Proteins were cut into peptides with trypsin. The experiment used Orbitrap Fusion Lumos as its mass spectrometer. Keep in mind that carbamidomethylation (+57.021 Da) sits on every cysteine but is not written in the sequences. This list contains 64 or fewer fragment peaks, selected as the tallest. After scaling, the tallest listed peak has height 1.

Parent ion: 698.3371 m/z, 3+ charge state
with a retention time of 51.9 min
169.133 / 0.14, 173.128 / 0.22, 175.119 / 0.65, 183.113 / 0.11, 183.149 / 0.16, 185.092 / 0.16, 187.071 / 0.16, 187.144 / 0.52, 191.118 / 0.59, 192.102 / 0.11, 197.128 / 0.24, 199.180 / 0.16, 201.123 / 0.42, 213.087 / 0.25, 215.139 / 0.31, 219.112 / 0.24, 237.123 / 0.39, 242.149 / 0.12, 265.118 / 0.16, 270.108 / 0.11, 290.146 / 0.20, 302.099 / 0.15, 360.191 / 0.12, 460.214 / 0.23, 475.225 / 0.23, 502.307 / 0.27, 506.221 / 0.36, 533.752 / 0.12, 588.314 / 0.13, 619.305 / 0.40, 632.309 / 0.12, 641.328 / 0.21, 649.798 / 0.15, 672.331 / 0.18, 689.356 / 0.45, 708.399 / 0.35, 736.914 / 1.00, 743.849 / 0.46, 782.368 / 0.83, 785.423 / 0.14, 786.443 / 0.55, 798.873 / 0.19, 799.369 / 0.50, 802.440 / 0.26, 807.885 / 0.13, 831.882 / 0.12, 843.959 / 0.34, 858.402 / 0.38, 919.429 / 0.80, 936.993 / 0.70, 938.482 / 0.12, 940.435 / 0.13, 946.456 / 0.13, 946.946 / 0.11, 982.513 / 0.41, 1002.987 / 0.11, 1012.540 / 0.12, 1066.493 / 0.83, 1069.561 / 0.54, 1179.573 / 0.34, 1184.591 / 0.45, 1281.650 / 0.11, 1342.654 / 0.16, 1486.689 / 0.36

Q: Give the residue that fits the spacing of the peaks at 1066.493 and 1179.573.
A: The observed gap, 113.080, agrees with the residue mass of leucine or isoleucine (L/I), 113.084.

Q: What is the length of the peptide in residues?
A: A total of 17 residues.

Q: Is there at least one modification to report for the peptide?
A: No, nothing to report.

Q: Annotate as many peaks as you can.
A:
- y8, 1066.493
- y6, 782.368
- y7, 919.429
- y1, 175.119
- a2, 187.144
- y13-NH3 2+, 799.369
- y12 2+, 743.849
- IS internal, 201.123
- y5, 619.305
- TY-CO internal, 237.123
- y14 2+, 858.402
- y12, 1486.689
- y4, 506.221
- y9, 1179.573
- b2, 215.139
- b2-H2O, 197.128
- y7 2+, 460.214
- IS-CO internal, 173.128
- y2, 290.146
- y13-H2O 2+, 798.873
- y10, 1342.654
- TY internal, 265.118
- y13 2+, 807.885
- y8 2+, 533.752
- b3-H2O, 360.191
- IS-H2O internal, 183.113

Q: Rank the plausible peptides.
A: LTYTQGSYLFHYISEDR, 0.99

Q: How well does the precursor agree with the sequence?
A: The calculated m/z equals 698.3373; accordingly, the error equals -0.3 ppm.

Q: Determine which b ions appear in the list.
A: b2.

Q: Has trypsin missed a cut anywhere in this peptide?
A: No, none.

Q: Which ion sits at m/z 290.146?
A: m/z 290.146 = y2; the last 2 residues (DR), charge 1+.